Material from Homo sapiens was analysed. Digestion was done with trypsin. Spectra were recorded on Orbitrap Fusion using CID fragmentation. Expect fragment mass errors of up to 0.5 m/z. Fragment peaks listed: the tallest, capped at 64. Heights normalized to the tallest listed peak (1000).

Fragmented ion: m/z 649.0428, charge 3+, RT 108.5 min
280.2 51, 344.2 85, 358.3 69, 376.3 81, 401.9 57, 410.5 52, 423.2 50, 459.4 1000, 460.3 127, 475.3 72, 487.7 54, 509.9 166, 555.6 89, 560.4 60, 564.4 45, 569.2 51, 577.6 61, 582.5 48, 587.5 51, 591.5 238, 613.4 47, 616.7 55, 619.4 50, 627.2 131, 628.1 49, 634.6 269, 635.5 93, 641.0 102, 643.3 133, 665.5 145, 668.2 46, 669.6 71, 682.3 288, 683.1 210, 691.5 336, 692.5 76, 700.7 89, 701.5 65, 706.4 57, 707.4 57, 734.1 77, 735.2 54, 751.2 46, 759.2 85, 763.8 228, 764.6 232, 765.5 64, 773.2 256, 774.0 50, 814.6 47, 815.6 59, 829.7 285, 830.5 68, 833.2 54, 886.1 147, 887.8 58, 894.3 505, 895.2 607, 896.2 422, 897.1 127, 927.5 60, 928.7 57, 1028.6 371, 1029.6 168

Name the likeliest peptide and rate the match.
1. (tmt)-K(tmt)GASDTYVTYLIR (prob. 0.99)

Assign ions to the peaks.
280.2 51 n/a, 344.2 85 n/a, 358.3 69 n/a, 376.3 81 n/a, 401.9 57 n/a, 410.5 52 n/a, 423.2 50 n/a, 459.4 1000 b(5)++, 460.3 127 n/a, 475.3 72 n/a, 487.7 54 n/a, 509.9 166 b(6)++, 555.6 89 n/a, 560.4 60 n/a, 564.4 45 y(4), 569.2 51 n/a, 577.6 61 n/a, 582.5 48 n/a, 587.5 51 b(1), 591.5 238 b(7)++, 613.4 47 n/a, 616.7 55 n/a, 619.4 50 n/a, 627.2 131 n/a, 628.1 49 n/a, 634.6 269 n/a, 635.5 93 n/a, 641.0 102 b(8)++, 643.3 133 precursor-H2O+++, 665.5 145 y(5), 668.2 46 n/a, 669.6 71 n/a, 682.3 288 n/a, 683.1 210 n/a, 691.5 336 b(9)++, 692.5 76 n/a, 700.7 89 n/a, 701.5 65 n/a, 706.4 57 n/a, 707.4 57 n/a, 734.1 77 n/a, 735.2 54 n/a, 751.2 46 n/a, 759.2 85 n/a, 763.8 228 n/a, 764.6 232 y(6), 765.5 64 y(6) 13C, 773.2 256 b(10)++, 774.0 50 n/a, 814.6 47 n/a, 815.6 59 n/a, 829.7 285 b(11)++, 830.5 68 n/a, 833.2 54 n/a, 886.1 147 b(12)++, 887.8 58 n/a, 894.3 505 n/a, 895.2 607 n/a, 896.2 422 n/a, 897.1 127 n/a, 927.5 60 y(7), 928.7 57 n/a, 1028.6 371 y(8), 1029.6 168 y(8) 13C